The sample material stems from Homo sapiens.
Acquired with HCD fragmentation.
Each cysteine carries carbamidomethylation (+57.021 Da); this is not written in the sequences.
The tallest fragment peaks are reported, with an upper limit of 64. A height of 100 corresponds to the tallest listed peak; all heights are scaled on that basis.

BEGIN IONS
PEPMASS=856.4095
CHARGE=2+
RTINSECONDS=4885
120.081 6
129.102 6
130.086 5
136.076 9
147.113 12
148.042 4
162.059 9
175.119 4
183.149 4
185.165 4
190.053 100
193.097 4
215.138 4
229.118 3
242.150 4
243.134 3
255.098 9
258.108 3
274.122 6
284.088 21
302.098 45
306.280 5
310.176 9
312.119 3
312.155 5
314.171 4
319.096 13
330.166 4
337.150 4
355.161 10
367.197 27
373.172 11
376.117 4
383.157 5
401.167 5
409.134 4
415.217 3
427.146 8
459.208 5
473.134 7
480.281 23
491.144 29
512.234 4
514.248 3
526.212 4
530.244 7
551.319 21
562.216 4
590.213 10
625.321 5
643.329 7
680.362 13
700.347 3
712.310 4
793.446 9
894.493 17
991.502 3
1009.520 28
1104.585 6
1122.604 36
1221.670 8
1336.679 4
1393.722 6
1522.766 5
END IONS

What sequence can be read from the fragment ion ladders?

The 2+ precursor at m/z 856.4095 corresponds to a neutral mass of 1710.804 Da.

Reading the y ions from the C-terminus, with water plus a proton (19.018) as the start:
y1 147.113: +128.095 = K
y2 310.176: +163.063 = Y
y3 367.197: +57.021 = G
y4 480.281: +113.084 = L/I
y5 551.319: +71.038 = A
y6 680.362: +129.043 = E
y7 793.446: +113.084 = L/I
y8 894.493: +101.047 = T
y9 1009.520: +115.027 = D
y10 1122.604: +113.084 = L/I
y11 1221.670: +99.066 = V
y13 1393.722: +172.052 = a mass that would fit D + G
y14 1522.766: +129.044 = E
Step from the last y ion to MH+: 189.05 = M(+15.99) with the terminal +42.01

Take a proton (1.007) as the start and read the b series from the N-terminus:
b1 190.053: +189.046 = M(+15.99) with the terminal +42.01
b2 319.096: +129.043 = E
b3 376.117: +57.021 = G
b4 491.144: +115.027 = D
b5 590.213: +99.069 = V

For the matched peptide, [Acetyl]-M[Oxidation]EGDVLDTLEALGYK, the calculated mass is 1710.802 Da. The masses do not tell L from I, so that choice is not read from the ladders.

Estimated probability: 0.99
Fragment ions:
m/z 147.113: y1
m/z 310.176: y2
m/z 367.197: y3
m/z 480.281: y4
m/z 551.319: y5
m/z 680.362: y6
m/z 793.446: y7
m/z 894.493: y8
m/z 1009.520: y9
m/z 1122.604: y10
m/z 1221.670: y11
m/z 1393.722: y13
m/z 1522.766: y14
m/z 190.053: b1
m/z 319.096: b2
m/z 376.117: b3
m/z 491.144: b4
m/z 590.213: b5
m/z 129.102: y1-H2O
m/z 130.086: y1-NH3
m/z 991.502: y9-H2O
m/z 1104.585: y10-H2O
m/z 255.098: b2-CH4SO
m/z 312.119: b3-CH4SO
m/z 427.146: b4-CH4SO
m/z 473.134: b4-H2O
m/z 526.212: b5-CH4SO
m/z 162.059: a1
m/z 562.216: a5
m/z 215.138: internal-TL
m/z 229.118: internal-LD
m/z 242.150: internal-ALG
m/z 243.134: internal-LE
m/z 284.088: internal-EGD-H2O
m/z 302.098: internal-EGD
m/z 312.155: internal-LDT-H2O
m/z 314.171: internal-LEA
m/z 330.166: internal-LDT
m/z 401.167: internal-EGDV
m/z 415.217: internal-TLEA
m/z 459.208: internal-DTLE
m/z 136.076: immonium Y